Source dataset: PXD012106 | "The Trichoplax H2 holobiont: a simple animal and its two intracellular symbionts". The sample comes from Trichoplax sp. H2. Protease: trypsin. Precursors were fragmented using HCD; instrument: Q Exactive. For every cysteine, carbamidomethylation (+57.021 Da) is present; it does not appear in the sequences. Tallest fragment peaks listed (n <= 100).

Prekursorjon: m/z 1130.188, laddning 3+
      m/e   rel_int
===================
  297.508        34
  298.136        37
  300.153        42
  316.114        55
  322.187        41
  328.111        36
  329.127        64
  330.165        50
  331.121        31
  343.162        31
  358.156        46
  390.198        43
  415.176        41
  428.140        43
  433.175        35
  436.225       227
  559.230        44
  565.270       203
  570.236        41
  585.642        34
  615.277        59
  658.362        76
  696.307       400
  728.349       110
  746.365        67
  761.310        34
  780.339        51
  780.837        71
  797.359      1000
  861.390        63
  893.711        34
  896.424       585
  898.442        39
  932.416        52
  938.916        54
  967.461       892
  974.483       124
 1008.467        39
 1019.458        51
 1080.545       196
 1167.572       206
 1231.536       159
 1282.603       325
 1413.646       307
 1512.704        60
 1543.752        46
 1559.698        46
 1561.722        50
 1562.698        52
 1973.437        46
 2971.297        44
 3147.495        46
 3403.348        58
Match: EKM[Oxidation]DLIDLEDETIDAEVMDSLAVTMENFR - near certain, 99%
Modifications: oxidation on M3
Matched intensity: 79%
Bonds covered: 16 of 28
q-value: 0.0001
Measured neutral mass: 3387.542 Da
Ions assigned: internal IDA 300.153; internal DAE 316.114; y2 322.187; internal TID 330.165; internal DLE 358.156; internal VMDS 433.175; y3 436.225; y4 565.270; b5-H2O 615.277; y5 696.307; b6-H2O 728.349; b6 746.365; y6-NH3 780.339; y6 797.359; b7 861.390; y7 896.424; b16++ 938.916; y8 967.461; b8 974.483; y9 1080.545; y10 1167.572; y11 1282.603; y12 1413.646; y13 1512.704; b13 1561.722